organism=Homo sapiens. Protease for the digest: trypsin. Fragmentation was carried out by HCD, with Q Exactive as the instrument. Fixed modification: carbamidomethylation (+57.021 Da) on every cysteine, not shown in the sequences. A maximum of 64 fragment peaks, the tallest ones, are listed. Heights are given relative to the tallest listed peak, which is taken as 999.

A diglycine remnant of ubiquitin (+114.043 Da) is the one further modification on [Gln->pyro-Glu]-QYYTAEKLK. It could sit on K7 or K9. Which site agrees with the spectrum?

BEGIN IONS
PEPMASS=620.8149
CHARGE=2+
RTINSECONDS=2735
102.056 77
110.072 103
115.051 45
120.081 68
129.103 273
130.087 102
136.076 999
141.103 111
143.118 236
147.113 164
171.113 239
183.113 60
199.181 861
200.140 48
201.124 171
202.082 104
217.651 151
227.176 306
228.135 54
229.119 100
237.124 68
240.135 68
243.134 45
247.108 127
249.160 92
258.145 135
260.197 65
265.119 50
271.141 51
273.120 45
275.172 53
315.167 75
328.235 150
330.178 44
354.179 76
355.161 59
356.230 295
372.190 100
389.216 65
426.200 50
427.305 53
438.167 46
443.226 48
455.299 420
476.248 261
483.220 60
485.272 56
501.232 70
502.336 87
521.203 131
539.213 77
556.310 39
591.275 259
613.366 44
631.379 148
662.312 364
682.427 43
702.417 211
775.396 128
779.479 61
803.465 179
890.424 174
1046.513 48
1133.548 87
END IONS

The modification lies on K7, hence [Gln->pyro-Glu]-QYYTAEK[GG]LK. Localization to K7 is in line with y1 at 147.113 and y2 at 260.197; localization to K9 is not.

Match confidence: 99%
Assigned peaks: 147.11: y1; 260.20: y2; 502.34: y3; 631.38: y4; 702.42: y5; 803.47: y6; 438.17: b3; 539.21: b4; 129.10: y1-H2O; 130.09: y1-NH3; 613.37: y4-H2O; 521.20: b4-H2O; 247.11: a2; 443.23: internal AEK[GG]; 485.27: internal EK[GG]L; 556.31: internal AEK[GG]L; 102.06: immonium E; 136.08: immonium Y